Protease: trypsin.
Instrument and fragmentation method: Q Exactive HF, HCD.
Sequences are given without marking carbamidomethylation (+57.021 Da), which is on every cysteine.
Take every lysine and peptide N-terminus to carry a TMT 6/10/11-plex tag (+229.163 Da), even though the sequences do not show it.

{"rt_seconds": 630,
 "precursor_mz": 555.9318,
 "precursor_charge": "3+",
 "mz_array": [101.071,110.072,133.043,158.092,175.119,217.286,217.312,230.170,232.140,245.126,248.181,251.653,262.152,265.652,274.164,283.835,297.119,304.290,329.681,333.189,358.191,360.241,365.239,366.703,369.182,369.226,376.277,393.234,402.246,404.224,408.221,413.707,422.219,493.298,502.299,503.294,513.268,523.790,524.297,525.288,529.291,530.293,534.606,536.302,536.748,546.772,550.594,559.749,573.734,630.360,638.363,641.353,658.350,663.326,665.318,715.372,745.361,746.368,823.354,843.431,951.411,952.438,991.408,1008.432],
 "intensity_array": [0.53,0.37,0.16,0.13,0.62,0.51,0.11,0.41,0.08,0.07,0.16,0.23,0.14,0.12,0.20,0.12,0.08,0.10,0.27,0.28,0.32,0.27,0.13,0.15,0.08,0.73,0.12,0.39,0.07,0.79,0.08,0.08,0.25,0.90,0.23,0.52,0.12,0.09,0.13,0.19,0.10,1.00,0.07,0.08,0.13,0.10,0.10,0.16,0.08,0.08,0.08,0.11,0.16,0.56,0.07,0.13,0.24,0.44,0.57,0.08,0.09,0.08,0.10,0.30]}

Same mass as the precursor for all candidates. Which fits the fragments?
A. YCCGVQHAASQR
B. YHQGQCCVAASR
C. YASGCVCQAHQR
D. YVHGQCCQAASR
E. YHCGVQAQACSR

Candidate B, YHQGQCCVAASR. Looking at matched b and y ions, we get 2 for A, 18 for B, 2 for C, 5 for D and 5 for E.

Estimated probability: 0.99
Fragment assignments:
101.071: imm(Q)
110.072: imm(H)
133.043: imm(C(cam))
158.092: y1-NH3
175.119: y1
230.170: intact tag
245.126: y2-NH3
262.152: y2
265.652: b2^2
329.681: b3^2
333.189: y3
358.191: b4^2
365.239: a1
393.234: b1
404.224: y4
413.707: b5-NH3^2
422.219: b5^2
502.299: a2
503.294: y5
530.293: b2
559.749: y10-H2O^2
573.734: b7-NH3^2
630.360: a3
658.350: b3
663.326: y6
715.372: b4
823.354: y7
843.431: b5
951.411: y8
991.408: y9-NH3
1008.432: y9